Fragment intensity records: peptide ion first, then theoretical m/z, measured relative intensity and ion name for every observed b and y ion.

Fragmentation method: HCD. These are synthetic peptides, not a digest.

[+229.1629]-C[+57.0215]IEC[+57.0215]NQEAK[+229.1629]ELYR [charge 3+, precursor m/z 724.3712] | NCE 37
175.119 ... 999 [y1]
338.182 ... 130 [y2]
390.201 ... 629 [b1]
451.266 ... 310 [y3]
469.287 ... 30 [y5^2+]
503.285 ... 410 [b2]
504.806 ... 340 [y6^2+]
569.327 ... 80 [y7^2+]
580.309 ... 160 [y4]
632.328 ... 729 [b3]
690.378 ... 130 [y9^2+]
770.393 ... 210 [y10^2+]
792.358 ... 240 [b4]
796.402 ... 200 [b9^2+]
834.914 ... 230 [y11^2+]
860.924 ... 430 [b10^2+]
891.456 ... 320 [y12^2+]
906.401 ... 200 [b5]
917.466 ... 190 [b11^2+]
937.567 ... 70 [y5]
998.997 ... 490 [b12^2+]
1034.460 ... 140 [b6]
1137.646 ... 80 [y7]
1163.502 ... 170 [b7]
1234.539 ... 110 [b8]
1265.705 ... 70 [y8]
1379.748 ... 60 [y9]
1539.779 ... 60 [y10]
1668.821 ... 40 [y11]

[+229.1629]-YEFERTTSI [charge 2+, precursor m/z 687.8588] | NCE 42
132.102 ... 230 [y1]
219.134 ... 460 [y2]
320.182 ... 30 [y3]
393.234 ... 559 [b1]
421.229 ... 20 [y4]
477.748 ... 220 [b5^2+]
522.276 ... 999 [b2]
528.272 ... 20 [b6^2+]
577.330 ... 240 [y5]
578.795 ... 50 [b7^2+]
622.311 ... 100 [b8^2+]
669.345 ... 569 [b3]
706.373 ... 50 [y6]
798.387 ... 450 [b4]
853.441 ... 170 [y7]
982.484 ... 90 [y8]

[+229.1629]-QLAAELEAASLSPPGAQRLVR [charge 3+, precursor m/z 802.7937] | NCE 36
175.119 ... 629 [y1]
274.187 ... 20 [y2]
358.229 ... 390 [b1]
387.271 ... 50 [y3]
448.775 ... 70 [y8^2+]
471.313 ... 220 [b2]
497.301 ... 659 [y9^2+]
540.817 ... 250 [y10^2+]
542.350 ... 290 [b3]
543.373 ... 110 [y4]
597.359 ... 80 [y11^2+]
613.387 ... 290 [b4]
640.875 ... 160 [y12^2+]
676.394 ... 120 [y13^2+]
711.912 ... 380 [y14^2+]
742.430 ... 999 [b5]
776.434 ... 200 [y15^2+]
832.976 ... 260 [y16^2+]
855.514 ... 480 [b6]
896.542 ... 160 [y8]
897.497 ... 110 [y17^2+]
933.016 ... 250 [y18^2+]
968.534 ... 539 [y19^2+]
984.556 ... 490 [b7]
993.595 ... 549 [y9]
1010.555 ... 90 [b18^2+]
1025.076 ... 539 [y20^2+]
1055.593 ... 260 [b8]
1067.097 ... 170 [b19^2+]
1080.627 ... 320 [y10]
1116.631 ... 370 [b20^2+]
1126.631 ... 729 [b9]
1193.711 ... 60 [y11]
1213.663 ... 170 [b10]
1280.743 ... 110 [y12]
1351.781 ... 40 [y13]
1413.779 ... 90 [b12]